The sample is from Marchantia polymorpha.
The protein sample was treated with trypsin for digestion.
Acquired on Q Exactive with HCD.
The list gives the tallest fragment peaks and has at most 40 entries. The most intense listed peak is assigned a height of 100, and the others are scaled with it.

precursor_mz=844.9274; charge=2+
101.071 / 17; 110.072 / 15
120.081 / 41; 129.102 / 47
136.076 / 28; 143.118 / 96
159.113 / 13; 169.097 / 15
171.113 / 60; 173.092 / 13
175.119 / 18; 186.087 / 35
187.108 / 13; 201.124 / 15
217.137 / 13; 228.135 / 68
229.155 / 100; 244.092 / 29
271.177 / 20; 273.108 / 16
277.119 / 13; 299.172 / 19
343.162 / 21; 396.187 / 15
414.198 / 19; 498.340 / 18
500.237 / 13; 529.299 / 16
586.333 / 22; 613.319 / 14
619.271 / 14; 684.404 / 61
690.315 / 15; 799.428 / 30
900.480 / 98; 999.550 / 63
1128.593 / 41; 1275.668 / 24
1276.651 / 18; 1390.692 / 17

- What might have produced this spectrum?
  #1 AVGADFEVTDGERLPL 0.99

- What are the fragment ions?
  229.155 y2, 900.480 y8, 143.118 a2, 228.135 b3, 999.550 y9, 684.404 y6, 171.113 b2, 120.081 immonium F, 1128.593 y10, 799.428 y7, 244.092 int GAD, 1275.668 y11, 343.162 int VGAD, 271.177 a4, 299.172 b4, 414.198 b5, 498.340 y4, 1390.692 y12, 690.315 b7, 396.187 b5-H2O, 201.124 int VT, 277.119 int FE